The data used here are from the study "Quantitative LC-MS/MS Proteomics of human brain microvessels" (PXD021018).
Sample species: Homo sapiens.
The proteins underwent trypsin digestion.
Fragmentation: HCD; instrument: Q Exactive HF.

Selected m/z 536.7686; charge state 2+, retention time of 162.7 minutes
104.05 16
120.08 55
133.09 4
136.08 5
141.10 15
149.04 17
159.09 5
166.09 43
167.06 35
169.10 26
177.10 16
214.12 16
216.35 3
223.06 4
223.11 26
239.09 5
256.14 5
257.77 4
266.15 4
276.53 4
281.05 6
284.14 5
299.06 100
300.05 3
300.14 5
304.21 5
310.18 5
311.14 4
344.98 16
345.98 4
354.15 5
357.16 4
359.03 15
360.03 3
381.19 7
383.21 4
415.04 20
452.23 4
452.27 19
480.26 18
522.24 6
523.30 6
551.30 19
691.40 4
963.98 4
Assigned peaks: 166.09 (y1 +F), 223.11 (y2 +G), 354.15 (y3 +M), 522.24 (y5 +PA), 169.10 (b2 +AP), 266.15 (b3 +P), 452.23 (b4 +W), 551.30 (b5 +V), 141.10 (a2), 523.30 (a5), 300.14 (internal-PAM), 357.16 (internal-PAMG), 381.19 (internal-PPW), 383.21 (internal-PWV), 480.26 (internal-PPWV), 104.05 (imm M), 120.08 (imm F), 159.09 (imm W)
Best match: APPWVPAMGF
ID confidence: confident
Other contenders: -
Error: +1.4 ppm | Explained intensity: 45% | Cleavages seen: 7 of 9 | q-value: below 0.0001 | Organism: Homo sapiens | Neutral mass: 1071.523 Da | Cleavage: one end was not made by the enzyme | Residues the ladder does not order: A1-P2, P6-A7